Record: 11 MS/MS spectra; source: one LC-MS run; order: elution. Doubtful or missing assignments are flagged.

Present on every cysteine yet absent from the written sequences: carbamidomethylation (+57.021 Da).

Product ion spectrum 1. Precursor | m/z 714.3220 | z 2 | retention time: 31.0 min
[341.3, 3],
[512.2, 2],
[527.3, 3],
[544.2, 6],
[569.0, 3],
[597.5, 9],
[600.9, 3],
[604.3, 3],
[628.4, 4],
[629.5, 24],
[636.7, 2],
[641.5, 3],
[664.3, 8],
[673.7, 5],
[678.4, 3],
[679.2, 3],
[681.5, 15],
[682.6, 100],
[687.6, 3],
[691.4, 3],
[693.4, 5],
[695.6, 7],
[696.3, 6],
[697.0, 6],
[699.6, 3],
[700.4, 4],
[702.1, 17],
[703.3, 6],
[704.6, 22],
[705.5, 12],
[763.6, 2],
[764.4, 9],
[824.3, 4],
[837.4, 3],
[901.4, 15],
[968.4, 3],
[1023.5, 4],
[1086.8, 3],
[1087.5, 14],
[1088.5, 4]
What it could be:
  AVGIWHCGSCM[+15.9949]K[+6.0201] 0.99
Peak identities: 341.3 [b4], 527.3 [b5], 544.2 [y8^2], 600.9 [y9^2], 604.3 [y5], 629.5 [y10^2], 664.3 [b6], 764.4 [y6], 824.3 [b7], 901.4 [y7], 968.4 [b9], 1087.5 [y8], 1088.5 [y8 isotope]

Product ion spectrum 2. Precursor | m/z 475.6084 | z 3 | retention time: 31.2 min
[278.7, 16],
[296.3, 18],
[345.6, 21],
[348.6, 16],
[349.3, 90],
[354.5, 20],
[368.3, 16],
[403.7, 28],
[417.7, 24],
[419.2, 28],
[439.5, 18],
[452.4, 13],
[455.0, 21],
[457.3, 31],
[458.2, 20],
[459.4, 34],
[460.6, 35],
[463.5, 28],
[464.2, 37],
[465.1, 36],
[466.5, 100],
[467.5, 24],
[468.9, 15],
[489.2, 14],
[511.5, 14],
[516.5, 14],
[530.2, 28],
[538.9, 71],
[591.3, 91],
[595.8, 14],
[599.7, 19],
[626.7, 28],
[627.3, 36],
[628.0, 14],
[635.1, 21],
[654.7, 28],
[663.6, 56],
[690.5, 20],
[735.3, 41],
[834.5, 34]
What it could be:
  VGIQHSLVNQPAR[+6.0201] 0.75
Peak identities: 296.3 [y5^2], 345.6 [y6^2], 349.3 [y3], 368.3 [b7^2], 417.7 [b8^2], 459.4 [y4-H2O], 538.9 [b10^2], 591.3 [y5], 635.1 [y11^2], 663.6 [y12^2], 690.5 [y6], 735.3 [b7], 834.5 [b8]

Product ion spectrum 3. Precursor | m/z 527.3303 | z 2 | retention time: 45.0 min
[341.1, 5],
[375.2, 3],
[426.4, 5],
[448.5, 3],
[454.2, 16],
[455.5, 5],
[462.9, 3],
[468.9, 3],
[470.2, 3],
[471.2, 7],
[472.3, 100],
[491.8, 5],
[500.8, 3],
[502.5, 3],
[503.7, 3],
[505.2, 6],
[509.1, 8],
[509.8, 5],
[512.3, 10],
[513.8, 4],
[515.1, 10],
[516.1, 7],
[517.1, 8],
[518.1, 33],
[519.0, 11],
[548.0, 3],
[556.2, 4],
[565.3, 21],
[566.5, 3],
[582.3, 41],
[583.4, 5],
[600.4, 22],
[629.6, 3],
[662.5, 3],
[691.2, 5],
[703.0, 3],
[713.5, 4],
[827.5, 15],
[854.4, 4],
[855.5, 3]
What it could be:
  LLNIQPPPR[+6.0201] 0.99
Peak identities: 341.1 [b3], 375.2 [y3], 454.2 [b4], 472.3 [y4], 518.1 [p-H2O^2], 565.3 [b5-NH3], 582.3 [b5], 600.4 [y5], 713.5 [y6], 827.5 [y7]

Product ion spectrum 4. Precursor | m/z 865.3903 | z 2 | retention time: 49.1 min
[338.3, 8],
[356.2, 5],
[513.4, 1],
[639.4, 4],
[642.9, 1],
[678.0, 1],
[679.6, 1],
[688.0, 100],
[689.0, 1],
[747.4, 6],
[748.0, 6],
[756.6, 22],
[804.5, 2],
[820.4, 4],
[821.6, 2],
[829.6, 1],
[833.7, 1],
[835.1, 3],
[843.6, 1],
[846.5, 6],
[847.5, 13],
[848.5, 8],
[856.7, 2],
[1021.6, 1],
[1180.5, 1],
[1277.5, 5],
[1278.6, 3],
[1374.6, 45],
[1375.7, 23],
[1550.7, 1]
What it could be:
  AFHPPCFTCVTCAR[+6.0201] 0.90
Peak identities: 338.3 [b3-H2O], 356.2 [b3], 639.4 [y10^2], 688.0 [y11^2], 747.4 [y12-H2O^2], 756.6 [y12^2], 1277.5 [y10], 1278.6 [y10 isotope], 1374.6 [y11], 1375.7 [y11 isotope]

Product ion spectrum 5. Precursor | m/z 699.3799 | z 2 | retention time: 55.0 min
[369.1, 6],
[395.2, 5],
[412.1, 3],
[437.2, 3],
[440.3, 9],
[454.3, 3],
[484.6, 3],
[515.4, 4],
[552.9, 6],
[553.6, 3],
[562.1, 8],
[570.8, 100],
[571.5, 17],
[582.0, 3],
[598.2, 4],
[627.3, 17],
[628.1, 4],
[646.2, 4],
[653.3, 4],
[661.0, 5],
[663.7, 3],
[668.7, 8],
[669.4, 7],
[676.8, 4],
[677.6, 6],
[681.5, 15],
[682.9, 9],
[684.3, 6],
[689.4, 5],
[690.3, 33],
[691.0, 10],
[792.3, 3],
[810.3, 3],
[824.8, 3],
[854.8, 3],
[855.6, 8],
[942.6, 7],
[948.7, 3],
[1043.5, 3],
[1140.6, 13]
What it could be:
  GSLPTSGNISGFVR[+6.0201] 0.99
Peak identities: 515.4 [a6], 562.1 [y11-H2O^2], 570.8 [y11^2], 571.5 [y5], 627.3 [y12^2], 684.3 [y6], 690.3 [p-H2O^2], 855.6 [y8], 942.6 [y9], 1043.5 [y10], 1140.6 [y11]

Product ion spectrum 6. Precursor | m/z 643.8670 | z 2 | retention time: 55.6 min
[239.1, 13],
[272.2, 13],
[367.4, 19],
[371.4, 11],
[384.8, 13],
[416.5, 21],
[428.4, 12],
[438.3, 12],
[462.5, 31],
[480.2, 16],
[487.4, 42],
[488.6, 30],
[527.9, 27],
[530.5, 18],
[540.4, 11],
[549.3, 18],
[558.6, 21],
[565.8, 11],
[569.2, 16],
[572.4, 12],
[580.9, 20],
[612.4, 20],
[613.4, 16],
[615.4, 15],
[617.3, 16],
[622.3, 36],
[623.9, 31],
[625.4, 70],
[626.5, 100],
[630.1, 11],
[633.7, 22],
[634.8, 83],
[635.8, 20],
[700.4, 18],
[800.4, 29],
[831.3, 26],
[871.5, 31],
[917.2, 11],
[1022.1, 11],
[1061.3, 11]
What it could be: no confident match

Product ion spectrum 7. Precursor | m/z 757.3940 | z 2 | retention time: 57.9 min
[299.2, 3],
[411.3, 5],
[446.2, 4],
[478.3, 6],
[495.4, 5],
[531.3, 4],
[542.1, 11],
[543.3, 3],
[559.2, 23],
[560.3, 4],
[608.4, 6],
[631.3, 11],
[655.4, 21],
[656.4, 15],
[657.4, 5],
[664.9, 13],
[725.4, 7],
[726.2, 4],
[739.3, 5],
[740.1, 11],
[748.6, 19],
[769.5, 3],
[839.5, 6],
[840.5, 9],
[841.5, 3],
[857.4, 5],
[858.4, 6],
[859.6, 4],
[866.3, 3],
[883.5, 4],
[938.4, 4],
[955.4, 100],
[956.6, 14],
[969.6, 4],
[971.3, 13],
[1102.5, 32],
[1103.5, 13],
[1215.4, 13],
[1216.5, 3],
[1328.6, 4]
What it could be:
  GQILM[+15.9949]PNIGYGSNK[+6.0201] 0.99
Peak identities: 299.2 [b3], 411.3 [y4], 478.3 [y9^2], 531.3 [a5], 542.1 [b5-NH3], 543.3 [b5-NH3 isotope], 559.2 [b5], 560.3 [b5 isotope], 608.4 [y11^2], 631.3 [y6], 664.9 [y12^2], 748.6 [p-H2O^2], 840.5 [y8-H2O], 858.4 [y8], 859.6 [y8 isotope], 866.3 [b8-NH3], 883.5 [b8], 938.4 [y9-NH3], 955.4 [y9], 956.6 [y9 isotope], 1102.5 [y10], 1215.4 [y11], 1216.5 [y11 isotope], 1328.6 [y12]

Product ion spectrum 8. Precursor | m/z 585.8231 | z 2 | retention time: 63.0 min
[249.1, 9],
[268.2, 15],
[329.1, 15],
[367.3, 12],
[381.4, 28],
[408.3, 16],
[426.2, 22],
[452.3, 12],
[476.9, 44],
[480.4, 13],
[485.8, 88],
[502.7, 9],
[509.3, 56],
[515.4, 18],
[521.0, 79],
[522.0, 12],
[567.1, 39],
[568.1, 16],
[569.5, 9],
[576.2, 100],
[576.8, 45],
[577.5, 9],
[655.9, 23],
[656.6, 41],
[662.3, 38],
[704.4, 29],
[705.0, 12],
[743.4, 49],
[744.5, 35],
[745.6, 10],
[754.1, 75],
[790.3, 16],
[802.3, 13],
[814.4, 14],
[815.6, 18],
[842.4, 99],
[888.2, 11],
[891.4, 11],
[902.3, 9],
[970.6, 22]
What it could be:
  SLQWFGATVR[+6.0201] 0.99
Peak identities: 329.1 [b3], 381.4 [y3], 452.3 [y4], 485.8 [y8^2], 509.3 [y5], 515.4 [b4], 576.8 [p-H2O^2], 656.6 [y6], 662.3 [b5], 790.3 [b7], 842.4 [y7], 891.4 [b8], 970.6 [y8]

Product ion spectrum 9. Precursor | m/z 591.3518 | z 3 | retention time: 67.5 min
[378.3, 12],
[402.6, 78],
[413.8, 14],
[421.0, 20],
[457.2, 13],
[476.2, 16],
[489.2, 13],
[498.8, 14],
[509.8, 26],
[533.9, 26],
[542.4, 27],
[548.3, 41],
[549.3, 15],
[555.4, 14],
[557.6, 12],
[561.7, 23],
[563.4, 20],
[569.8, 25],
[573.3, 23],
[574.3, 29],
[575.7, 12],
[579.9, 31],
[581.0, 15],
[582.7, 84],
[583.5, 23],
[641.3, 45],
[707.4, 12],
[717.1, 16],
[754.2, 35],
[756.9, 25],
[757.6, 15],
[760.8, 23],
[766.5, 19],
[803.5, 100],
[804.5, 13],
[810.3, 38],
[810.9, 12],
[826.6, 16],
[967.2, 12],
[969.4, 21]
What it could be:
  LQVSNVLSQPLAQAAVK[+6.0201] 0.55
Peak identities: 402.6 [y8^2], 509.8 [y10^2], 533.9 [b10^2], 542.4 [b5], 641.3 [b6], 754.2 [b7], 760.8 [b15^2], 803.5 [y8], 804.5 [y8 isotope], 810.3 [b16^2], 969.4 [b9]

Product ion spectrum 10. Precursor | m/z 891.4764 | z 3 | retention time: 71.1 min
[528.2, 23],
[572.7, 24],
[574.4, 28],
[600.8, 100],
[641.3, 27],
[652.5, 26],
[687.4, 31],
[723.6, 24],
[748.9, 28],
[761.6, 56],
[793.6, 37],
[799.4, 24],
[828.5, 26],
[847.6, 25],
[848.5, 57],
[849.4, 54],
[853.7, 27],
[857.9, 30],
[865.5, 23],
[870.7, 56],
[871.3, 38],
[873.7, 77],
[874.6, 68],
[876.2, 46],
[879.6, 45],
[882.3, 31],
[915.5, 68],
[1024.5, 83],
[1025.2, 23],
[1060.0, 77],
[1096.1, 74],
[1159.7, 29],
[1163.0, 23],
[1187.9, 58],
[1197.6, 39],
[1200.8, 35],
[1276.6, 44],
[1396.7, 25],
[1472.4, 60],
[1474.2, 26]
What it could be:
  AVQGGAAAPVVGAVQPVPGMPPM[+15.9949]PQAPR[+6.0201] 0.85
Peak identities: 574.4 [y5], 600.8 [y11^2], 687.4 [b16^2], 723.6 [b9], 870.7 [b20-H2O^2], 876.2 [y17^2], 879.6 [b20^2], 915.5 [y8], 1024.5 [y20^2], 1060.0 [y21^2], 1163.0 [b25^2], 1187.9 [y25^2], 1200.8 [y11], 1276.6 [b15], 1396.7 [y13]

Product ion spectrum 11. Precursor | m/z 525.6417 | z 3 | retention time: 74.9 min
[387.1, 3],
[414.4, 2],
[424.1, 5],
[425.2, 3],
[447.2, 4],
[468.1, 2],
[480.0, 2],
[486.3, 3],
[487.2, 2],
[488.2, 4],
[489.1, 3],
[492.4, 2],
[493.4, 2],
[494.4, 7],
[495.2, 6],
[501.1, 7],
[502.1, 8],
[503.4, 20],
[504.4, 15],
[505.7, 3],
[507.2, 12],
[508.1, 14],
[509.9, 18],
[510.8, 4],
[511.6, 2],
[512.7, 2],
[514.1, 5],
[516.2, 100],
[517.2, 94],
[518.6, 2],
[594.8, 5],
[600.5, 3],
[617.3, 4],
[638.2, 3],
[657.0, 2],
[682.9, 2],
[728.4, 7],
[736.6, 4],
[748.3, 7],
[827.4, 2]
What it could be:
  IPPPVIMVQNVSFK[+6.0201] 0.90
Peak identities: 414.4 [y7^2], 617.3 [b6], 682.9 [y12^2], 728.4 [y6], 748.3 [b7], 827.4 [y7]

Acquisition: Taxon: Mus musculus. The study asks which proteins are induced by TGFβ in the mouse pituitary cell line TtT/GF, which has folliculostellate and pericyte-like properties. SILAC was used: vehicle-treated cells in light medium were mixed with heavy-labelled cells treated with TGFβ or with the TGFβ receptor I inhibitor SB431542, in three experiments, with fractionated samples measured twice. Experimental condition: strain: TtT/GF; material: cultured cells; silac mix: vehicle (light) and TGFβ (heavy); fraction: fraction 24. The peptides result from digestion with trypsin. Instrument for these spectra: LTQ Orbitrap. Fragment tolerance: 0.5 m/z.